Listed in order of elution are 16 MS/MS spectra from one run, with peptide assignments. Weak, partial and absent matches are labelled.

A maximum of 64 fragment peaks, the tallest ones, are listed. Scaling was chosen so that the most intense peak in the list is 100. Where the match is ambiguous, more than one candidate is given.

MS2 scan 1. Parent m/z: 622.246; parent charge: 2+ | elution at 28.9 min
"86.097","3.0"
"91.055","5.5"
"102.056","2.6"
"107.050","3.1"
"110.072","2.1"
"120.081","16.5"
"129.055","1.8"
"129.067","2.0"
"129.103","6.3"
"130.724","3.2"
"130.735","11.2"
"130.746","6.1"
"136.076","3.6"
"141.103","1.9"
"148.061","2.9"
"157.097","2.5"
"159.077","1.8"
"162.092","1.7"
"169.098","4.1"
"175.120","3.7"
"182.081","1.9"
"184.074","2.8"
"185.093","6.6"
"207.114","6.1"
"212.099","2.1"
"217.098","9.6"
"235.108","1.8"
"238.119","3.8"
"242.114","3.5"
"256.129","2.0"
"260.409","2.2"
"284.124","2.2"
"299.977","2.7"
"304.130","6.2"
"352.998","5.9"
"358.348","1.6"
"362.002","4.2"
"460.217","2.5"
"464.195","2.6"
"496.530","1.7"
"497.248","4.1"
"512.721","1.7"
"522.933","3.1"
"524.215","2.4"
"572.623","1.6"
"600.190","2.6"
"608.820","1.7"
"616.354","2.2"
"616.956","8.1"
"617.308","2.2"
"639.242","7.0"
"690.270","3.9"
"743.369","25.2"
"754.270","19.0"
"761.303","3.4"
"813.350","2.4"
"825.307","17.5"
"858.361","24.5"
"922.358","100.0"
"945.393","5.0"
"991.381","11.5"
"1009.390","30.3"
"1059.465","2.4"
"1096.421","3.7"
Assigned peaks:
175.12: y1
524.22: y4
639.24: y5
754.27: y6
825.31: y7
922.36: y8
1009.39: y9
1096.42: y10
235.11: b2
460.22: y4-CH4SO
690.27: y6-CH4SO
761.30: y7-CH4SO
858.36: y8-CH4SO
945.39: y9-CH4SO
991.38: y9-H2O
217.10: b2-H2O
304.13: b3-H2O
207.11: a2
141.10: int(PA-CO)
157.10: int(SP-CO)
169.10: int(PA)
185.09: int(SP)
238.12: int(SPA-H2O)
256.13: int(SPA)
284.12: int(PAD)
120.08: F immonium
Assignment: FSSPADDSM[Oxidation]DR, almost certain, 99%

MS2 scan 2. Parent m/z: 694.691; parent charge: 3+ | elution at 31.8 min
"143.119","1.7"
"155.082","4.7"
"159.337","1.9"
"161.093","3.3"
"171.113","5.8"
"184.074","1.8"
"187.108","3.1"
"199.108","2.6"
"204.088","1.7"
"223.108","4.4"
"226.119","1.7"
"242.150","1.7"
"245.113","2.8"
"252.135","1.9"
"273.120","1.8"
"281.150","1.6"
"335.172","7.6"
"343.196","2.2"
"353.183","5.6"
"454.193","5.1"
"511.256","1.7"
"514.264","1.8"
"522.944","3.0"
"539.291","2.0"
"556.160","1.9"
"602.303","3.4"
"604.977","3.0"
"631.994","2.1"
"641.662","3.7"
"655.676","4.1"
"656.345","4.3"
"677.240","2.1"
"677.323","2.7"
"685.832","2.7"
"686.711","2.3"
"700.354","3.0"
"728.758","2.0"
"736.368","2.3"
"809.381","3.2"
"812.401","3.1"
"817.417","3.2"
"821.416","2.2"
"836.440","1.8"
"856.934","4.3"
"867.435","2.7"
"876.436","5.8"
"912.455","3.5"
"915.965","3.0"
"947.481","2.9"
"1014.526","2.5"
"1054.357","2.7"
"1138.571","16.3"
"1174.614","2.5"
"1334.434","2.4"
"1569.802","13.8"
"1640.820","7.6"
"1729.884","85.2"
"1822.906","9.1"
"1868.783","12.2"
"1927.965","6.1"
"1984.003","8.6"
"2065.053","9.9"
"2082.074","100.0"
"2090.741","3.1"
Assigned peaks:
161.09: y2
1174.61: y13
1729.88: y19
915.97: y20^2+
1927.97: y21
155.08: b2
252.14: b3
353.18: b4
809.38: b9
876.44: b19^2+
1822.91: b20
242.15: y3-H2O
856.93: y19-NH3^2+
335.17: b4-H2O
677.32: b8-H2O
867.44: b19-H2O^2+
273.12: int(GTN)
Assignment: PGPTPSGTNVGSSGRSPSKAVAA, highly likely, 90%

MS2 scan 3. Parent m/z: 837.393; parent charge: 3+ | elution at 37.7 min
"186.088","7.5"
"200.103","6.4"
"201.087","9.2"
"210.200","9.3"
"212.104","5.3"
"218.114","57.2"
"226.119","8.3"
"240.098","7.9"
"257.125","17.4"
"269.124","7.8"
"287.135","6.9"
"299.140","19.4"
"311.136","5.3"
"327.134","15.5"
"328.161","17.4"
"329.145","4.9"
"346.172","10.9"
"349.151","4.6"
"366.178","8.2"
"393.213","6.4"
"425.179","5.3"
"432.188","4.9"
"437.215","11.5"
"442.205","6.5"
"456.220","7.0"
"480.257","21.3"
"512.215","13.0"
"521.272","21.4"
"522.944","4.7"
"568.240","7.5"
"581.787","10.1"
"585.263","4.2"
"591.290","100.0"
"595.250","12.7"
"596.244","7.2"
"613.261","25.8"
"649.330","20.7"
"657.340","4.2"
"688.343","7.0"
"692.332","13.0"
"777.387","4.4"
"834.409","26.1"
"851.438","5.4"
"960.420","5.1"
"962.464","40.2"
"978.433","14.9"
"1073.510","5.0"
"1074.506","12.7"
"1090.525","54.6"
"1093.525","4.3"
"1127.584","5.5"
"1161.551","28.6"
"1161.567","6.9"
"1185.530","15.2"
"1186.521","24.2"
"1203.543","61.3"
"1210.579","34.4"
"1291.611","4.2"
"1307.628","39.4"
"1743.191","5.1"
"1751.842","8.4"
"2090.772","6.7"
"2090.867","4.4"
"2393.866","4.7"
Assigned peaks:
218.11: y2
346.17: y3
1210.58: y11
1307.63: y12
327.13: b2
512.22: b4
613.26: b5
978.43: b10
1203.54: b12
200.10: y2-H2O
201.09: y2-NH3
328.16: y3-H2O
329.15: y3-NH3
456.22: y4-H2O
585.26: y5-NH3
595.25: b5-H2O
960.42: b10-H2O
1185.53: b12-H2O
1186.52: b12-NH3
299.14: a2
212.10: int(GPG)
269.12: int(GPGG)
287.14: int(GQT)
349.15: int(YGQ)
366.18: int(PGPGG)
393.21: int(PPPT)
437.22: int(PGGPQ)
442.21: int(QQGQ)
521.27: int(PPPTQ)
649.33: int(PPPTQQ)
Assignment: YYGQTPGPGGPQPPPTQQGQQQAQ, highly likely, 90%

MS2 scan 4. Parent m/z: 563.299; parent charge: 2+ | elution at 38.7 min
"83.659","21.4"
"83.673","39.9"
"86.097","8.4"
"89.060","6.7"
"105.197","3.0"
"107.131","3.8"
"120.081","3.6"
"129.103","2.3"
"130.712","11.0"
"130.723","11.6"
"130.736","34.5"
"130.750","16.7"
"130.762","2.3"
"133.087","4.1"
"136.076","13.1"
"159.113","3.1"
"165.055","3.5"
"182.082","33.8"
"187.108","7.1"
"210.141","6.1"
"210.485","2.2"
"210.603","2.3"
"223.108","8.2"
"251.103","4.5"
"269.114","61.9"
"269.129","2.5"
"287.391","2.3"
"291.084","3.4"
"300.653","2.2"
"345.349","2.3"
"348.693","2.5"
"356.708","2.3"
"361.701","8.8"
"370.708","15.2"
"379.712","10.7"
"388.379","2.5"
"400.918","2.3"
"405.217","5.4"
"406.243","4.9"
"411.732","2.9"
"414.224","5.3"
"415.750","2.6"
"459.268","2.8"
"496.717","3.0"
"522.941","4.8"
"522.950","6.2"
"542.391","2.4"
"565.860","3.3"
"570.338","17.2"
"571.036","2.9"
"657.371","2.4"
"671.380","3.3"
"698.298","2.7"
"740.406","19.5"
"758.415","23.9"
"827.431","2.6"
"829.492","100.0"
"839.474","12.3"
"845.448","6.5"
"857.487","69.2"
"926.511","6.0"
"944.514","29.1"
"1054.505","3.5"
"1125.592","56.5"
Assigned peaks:
182.08: y1
269.11: y2
570.34: b5
671.38: b6
758.42: b7
379.71: b7^2+
857.49: b8
944.51: b9
251.10: y2-H2O
740.41: b7-H2O
370.71: b7-H2O^2+
839.47: b8-H2O
926.51: b9-H2O
829.49: a8
1125.59: precursor
159.11: int(SV-CO)
187.11: int(SV)
86.10: L/I immonium
136.08: Y immonium
Assignment: RKIGDTSVSY, almost certain, 99%

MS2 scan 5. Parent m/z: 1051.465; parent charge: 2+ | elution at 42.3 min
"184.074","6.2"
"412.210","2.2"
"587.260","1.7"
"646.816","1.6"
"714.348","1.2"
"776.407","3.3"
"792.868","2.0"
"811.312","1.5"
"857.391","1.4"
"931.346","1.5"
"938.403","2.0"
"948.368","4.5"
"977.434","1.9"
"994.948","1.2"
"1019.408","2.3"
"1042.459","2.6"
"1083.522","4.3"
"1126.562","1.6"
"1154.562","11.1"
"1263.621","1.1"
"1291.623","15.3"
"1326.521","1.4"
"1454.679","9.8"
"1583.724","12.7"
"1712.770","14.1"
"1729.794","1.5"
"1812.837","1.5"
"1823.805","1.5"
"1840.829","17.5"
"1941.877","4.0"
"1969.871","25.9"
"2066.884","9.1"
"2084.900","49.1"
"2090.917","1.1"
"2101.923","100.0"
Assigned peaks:
811.31: y6
948.37: y7
1019.41: y8
1326.52: y11
776.41: b7
1083.52: b10
1154.56: b11
1291.62: b12
1454.68: b13
1583.72: b14
1712.77: b15
1840.83: b16
1969.87: b17
931.35: y7-NH3
1823.81: b16-NH3
1126.56: a11
1263.62: a12
1812.84: a16
1941.88: a17
1042.46: precursor-H2O^2+
2101.92: precursor
Assignment: NLGRTYASGYAHYEEQEN, almost certain, 99%

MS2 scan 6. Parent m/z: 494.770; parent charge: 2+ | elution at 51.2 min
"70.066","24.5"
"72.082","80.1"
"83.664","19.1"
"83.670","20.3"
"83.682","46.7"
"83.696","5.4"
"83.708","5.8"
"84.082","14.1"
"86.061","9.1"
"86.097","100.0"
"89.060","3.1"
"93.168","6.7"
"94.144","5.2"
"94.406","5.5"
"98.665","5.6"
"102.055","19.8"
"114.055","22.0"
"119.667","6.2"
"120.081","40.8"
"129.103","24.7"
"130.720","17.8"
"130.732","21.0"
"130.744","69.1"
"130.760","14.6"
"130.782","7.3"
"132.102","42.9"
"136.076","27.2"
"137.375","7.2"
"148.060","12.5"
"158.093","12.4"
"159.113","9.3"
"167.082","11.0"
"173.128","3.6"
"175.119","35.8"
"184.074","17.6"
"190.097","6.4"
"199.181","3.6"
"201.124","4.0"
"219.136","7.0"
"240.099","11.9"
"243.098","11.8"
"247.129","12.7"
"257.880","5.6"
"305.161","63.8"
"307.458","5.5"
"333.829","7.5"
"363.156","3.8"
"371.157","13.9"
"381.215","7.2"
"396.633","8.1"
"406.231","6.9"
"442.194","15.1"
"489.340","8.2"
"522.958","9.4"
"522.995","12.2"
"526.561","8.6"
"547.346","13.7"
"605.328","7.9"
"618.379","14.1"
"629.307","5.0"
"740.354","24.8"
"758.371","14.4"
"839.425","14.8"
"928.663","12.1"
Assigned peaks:
132.10: y1
547.35: y5
618.38: y6
114.06: b1
243.10: b2
371.16: b3
442.19: b4
758.37: b7
740.35: b7-H2O
839.43: b8-H2O
86.06: a1
72.08: V immonium
84.08: K-NH3 immonium
86.10: L/I immonium
102.06: E immonium
Assignment: [Acetyl]-AEQATKSVL, almost certain, 99%

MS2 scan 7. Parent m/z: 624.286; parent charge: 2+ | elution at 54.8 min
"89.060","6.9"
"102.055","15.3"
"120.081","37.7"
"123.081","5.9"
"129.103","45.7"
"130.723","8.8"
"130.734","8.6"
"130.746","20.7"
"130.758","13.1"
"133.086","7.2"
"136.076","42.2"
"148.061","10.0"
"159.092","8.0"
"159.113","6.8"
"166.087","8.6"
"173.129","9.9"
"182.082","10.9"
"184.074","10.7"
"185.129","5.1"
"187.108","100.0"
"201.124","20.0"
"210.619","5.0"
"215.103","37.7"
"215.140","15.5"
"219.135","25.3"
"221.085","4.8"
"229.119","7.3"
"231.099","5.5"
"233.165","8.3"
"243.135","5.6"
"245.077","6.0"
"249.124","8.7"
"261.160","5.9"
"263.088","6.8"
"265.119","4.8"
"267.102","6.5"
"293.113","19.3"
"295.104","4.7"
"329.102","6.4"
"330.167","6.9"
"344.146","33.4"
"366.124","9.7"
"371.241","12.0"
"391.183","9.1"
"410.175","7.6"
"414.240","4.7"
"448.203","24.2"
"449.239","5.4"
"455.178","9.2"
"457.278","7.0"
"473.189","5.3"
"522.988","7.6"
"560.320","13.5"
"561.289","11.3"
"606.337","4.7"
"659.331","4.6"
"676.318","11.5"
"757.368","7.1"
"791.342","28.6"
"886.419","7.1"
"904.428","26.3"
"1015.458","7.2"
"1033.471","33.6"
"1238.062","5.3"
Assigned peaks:
148.06: y1
263.09: y2
391.18: y3
448.20: y4
561.29: y5
676.32: y6
791.34: y7
904.43: y8
1033.47: y9
215.10: b2
344.15: b3
245.08: y2-H2O
886.42: y8-H2O
1015.46: y9-H2O
187.11: a2
473.19: int(ELDD)
102.06: E immonium
Assignment: DVELDDLGKDE, almost certain, 99%

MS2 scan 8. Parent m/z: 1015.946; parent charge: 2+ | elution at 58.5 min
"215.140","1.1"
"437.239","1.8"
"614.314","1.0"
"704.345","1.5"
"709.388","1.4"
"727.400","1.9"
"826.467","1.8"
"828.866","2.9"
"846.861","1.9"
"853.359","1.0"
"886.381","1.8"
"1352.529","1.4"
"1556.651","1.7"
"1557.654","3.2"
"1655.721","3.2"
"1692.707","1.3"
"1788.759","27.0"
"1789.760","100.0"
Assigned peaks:
1352.53: y12
1788.76: y16
437.24: b4
886.38: y16-NH3^2+
215.14: a2
Assignment: EIPPLEGDEDASRMEEVD, about even, 60% or something else, about even, 40%

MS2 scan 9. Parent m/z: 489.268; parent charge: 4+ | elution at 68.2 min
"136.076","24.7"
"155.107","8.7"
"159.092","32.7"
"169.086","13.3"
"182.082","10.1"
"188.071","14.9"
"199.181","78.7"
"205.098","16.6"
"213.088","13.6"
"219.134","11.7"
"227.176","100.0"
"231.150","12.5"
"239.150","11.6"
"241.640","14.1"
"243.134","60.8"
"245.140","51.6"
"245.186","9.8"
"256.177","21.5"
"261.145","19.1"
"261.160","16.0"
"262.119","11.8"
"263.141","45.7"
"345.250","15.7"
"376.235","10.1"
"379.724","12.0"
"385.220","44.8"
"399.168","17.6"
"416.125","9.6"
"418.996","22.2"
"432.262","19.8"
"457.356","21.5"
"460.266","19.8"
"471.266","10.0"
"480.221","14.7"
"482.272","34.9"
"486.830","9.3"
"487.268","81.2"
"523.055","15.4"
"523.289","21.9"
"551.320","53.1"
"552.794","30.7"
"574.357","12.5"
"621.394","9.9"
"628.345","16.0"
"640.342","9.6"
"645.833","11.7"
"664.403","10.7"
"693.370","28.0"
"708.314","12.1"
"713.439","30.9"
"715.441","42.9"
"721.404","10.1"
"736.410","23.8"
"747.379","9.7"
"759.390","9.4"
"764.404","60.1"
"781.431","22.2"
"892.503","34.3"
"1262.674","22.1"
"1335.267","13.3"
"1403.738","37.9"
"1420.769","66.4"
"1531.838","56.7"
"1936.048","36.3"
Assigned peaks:
551.32: y5
664.40: y6
256.18: b2
385.22: b3
482.27: b4
241.64: b4^2+
693.37: b6
764.40: b7
892.50: b8
552.79: b10^2+
645.83: b11^2+
1403.74: b12
1531.84: b13
239.15: b2-NH3
747.38: b7-NH3
736.41: a7
399.17: int(PDW)
432.26: int(KVGF)
640.34: int(PDWLK)
159.09: W immonium
Assignment: VREPPNAKPDWLKVGFT, almost certain, 99%

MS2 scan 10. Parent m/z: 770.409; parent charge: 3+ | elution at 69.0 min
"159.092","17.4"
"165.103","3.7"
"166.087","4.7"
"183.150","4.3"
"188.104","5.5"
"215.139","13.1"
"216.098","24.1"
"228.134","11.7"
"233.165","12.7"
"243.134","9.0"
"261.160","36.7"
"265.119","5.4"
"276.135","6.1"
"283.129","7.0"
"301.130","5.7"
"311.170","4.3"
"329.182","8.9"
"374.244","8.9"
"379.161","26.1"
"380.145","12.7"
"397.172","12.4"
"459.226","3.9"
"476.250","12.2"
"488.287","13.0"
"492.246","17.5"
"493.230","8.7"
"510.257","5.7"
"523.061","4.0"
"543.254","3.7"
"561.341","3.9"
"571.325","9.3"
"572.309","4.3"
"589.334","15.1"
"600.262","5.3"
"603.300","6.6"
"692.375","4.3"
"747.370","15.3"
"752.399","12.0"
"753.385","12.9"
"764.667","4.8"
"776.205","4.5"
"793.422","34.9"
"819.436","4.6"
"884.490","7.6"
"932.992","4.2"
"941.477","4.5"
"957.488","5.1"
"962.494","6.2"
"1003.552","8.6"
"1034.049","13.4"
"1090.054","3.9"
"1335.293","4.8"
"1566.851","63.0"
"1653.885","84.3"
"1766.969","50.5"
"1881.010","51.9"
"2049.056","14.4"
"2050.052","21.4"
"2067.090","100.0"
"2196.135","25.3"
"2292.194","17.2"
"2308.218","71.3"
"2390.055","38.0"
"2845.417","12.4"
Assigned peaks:
603.30: y4
957.49: y7
1566.85: y13
1653.89: y14
1766.97: y15
1881.01: y16
2067.09: y17
1034.05: y17^2+
2196.14: y18
243.13: b2
543.25: b4
2050.05: y17-NH3
1090.05: y18-NH3^2+
215.14: a2
228.13: int(NL)
301.13: int(WN)
159.09: W immonium
Assignment: IEWNLSPVGRVTPKEWRNQ, highly likely, 90%

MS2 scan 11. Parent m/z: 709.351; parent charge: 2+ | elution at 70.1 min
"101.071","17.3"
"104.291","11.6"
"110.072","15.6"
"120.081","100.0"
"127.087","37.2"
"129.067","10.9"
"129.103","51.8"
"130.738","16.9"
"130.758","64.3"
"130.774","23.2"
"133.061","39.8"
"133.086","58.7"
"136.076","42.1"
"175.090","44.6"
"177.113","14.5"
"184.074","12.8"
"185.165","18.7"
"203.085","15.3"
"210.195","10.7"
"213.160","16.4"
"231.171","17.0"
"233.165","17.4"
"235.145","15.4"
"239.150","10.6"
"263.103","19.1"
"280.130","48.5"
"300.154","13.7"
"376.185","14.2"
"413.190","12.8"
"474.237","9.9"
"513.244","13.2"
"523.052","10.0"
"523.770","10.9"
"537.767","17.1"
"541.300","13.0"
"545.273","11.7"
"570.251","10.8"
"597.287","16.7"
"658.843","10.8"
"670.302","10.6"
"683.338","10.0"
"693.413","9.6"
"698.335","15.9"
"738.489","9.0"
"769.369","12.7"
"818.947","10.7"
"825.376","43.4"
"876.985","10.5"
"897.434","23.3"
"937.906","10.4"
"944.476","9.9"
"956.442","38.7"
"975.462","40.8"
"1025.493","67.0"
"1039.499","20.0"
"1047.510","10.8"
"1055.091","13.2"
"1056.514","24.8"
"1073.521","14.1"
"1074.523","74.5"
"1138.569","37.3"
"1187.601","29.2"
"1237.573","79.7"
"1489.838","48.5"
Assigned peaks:
133.06: y1
280.13: y2
597.29: b6
698.34: b7
769.37: b8
897.43: b9
1025.49: b10
1138.57: b11
263.10: y2-NH3
376.19: y3-NH3
101.07: Q immonium
120.08: F immonium
Assignment: VPDDGLTAQQLFN, almost certain, 99%

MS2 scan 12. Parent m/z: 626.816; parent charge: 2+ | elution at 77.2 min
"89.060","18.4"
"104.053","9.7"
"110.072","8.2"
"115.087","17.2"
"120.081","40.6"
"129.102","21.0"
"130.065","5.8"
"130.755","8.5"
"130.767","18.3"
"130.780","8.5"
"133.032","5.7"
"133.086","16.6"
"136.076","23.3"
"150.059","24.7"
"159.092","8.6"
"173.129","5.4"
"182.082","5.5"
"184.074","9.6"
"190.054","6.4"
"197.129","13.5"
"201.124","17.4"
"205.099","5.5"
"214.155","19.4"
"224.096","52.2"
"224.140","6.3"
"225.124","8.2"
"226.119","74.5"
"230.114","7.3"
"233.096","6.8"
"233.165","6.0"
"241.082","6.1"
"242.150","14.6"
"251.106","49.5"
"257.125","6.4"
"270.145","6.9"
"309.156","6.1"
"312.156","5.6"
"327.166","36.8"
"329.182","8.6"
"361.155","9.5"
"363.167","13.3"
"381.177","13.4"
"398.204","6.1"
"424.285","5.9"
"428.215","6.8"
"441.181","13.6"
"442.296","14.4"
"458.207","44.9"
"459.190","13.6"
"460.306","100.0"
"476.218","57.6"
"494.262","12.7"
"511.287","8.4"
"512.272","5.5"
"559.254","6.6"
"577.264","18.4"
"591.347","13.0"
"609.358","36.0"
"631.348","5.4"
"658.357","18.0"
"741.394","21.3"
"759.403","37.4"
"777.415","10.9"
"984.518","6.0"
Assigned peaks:
150.06: y1
251.11: y2
476.22: y4
577.26: y5
242.15: b2
329.18: b3
777.42: b7
233.10: y2-H2O
361.16: y3-H2O
458.21: y4-H2O
459.19: y4-NH3
559.25: y5-H2O
224.14: b2-H2O
225.12: b2-NH3
312.16: b3-NH3
398.20: b4-H2O
511.29: b5-H2O
512.27: b5-NH3
658.36: b6-H2O
759.40: b7-H2O
984.52: b9-H2O
214.16: a2
309.16: int(TPQ-H2O)
327.17: int(TPQ)
428.22: int(TPQT)
104.05: M immonium
120.08: F immonium
Assignment: QLSSLFTPQTM, almost certain, 99%

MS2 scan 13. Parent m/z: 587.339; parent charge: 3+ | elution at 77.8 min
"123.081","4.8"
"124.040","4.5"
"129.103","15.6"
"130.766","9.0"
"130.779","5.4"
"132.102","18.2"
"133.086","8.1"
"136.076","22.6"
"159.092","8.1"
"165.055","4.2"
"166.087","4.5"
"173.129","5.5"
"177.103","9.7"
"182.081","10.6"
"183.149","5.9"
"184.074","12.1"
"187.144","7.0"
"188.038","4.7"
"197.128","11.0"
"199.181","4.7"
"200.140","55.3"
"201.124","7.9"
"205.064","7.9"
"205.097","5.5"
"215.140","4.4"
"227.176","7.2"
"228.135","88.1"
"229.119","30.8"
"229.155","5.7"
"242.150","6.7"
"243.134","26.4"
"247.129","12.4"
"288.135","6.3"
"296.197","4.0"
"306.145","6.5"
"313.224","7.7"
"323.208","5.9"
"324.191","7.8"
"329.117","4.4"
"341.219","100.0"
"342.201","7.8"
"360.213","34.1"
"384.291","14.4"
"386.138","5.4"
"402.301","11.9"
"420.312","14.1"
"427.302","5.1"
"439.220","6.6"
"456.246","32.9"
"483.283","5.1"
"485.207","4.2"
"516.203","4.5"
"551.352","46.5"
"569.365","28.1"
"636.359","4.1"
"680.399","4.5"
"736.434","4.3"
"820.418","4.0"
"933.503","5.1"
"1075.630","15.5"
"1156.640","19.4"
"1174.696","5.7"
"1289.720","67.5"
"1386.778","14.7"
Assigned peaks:
132.10: y1
200.14: b2
1075.63: b10
1174.70: b11
1289.72: b12
1386.78: b13
243.13: y2-H2O
636.36: b12-H2O^2+
341.22: int(QLV)
Assignment: KAQLVVIAHDVDPIEL, highly likely, 85% or something else, less likely, 15%

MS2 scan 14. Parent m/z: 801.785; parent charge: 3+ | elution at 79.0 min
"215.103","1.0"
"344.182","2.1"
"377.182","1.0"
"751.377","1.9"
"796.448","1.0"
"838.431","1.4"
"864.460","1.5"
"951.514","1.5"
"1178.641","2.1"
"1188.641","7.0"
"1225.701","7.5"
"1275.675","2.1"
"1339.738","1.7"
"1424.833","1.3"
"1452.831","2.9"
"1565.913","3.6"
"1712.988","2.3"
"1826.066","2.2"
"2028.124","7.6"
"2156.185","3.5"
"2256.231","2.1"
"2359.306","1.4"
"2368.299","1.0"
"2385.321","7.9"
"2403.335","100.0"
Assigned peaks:
838.43: y7
951.51: y8
1178.64: y10
1225.70: b11
1339.74: b12
1452.83: b13
1565.91: b14
1712.99: b15
1826.07: b16
2028.12: b18
2156.19: b19
796.45: b7-NH3
1424.83: a13
2403.34: precursor
Assignment: VRRQATTIIADNIIFLSDQTK, highly likely, 90%

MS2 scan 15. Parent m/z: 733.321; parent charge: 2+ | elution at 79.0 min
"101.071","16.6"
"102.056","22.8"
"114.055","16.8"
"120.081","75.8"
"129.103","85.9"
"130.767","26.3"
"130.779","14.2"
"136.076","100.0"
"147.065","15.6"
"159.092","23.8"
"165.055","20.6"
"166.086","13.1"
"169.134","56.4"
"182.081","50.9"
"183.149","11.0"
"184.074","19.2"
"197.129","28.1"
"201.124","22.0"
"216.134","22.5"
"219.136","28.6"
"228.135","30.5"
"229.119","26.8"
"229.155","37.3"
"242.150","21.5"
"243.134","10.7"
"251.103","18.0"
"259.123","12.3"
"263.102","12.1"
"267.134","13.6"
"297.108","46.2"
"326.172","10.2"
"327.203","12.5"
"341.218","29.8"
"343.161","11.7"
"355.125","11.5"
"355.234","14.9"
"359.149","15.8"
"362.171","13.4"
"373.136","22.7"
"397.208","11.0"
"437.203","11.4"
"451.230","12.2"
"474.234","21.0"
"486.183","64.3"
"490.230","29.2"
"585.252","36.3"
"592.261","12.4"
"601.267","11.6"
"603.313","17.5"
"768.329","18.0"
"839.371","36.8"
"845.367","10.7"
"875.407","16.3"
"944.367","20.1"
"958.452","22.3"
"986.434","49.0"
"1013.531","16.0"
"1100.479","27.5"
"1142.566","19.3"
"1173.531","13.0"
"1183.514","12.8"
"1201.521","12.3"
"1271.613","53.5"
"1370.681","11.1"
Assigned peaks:
182.08: y1
297.11: y2
114.06: b1
486.18: b4
585.25: b5
343.16: a3
355.13: int(EQD-H2O)
373.14: int(EQD)
101.07: Q immonium
102.06: E immonium
136.08: Y immonium
Assignment: [Acetyl]-AEQDVENDLLDY, highly likely, 90%

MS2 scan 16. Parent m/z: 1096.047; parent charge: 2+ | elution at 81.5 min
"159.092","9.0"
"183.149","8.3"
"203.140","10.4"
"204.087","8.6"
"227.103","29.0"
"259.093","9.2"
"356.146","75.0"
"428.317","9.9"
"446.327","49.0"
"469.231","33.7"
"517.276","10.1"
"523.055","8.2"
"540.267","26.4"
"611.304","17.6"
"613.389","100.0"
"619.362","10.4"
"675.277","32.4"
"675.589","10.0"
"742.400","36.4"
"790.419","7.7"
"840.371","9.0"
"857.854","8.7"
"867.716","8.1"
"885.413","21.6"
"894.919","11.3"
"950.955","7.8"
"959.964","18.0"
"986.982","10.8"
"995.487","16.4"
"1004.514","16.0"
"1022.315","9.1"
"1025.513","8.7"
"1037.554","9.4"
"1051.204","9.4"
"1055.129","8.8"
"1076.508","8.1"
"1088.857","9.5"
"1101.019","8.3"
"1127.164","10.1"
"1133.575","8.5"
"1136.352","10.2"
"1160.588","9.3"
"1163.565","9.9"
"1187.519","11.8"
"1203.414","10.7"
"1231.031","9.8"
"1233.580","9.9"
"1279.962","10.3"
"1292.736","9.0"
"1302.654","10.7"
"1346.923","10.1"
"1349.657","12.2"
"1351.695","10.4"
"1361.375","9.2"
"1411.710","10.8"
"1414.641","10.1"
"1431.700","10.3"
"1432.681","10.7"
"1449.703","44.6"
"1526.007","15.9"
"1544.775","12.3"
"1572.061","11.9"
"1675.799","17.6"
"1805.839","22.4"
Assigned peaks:
203.14: y2
742.40: y7
619.36: b5
790.42: b7
1004.51: b9
1449.70: b14
1675.80: b16
1431.70: b14-H2O
1432.68: b14-NH3
950.96: b18-NH3^2+
Assignment: MKIFVGNVDGADTTPEELAAL, highly likely, 90%

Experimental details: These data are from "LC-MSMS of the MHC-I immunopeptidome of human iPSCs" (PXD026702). Organism of origin: Homo sapiens. Enzyme field: none; sample not digested. Mass spectrometer: Q Exactive HF.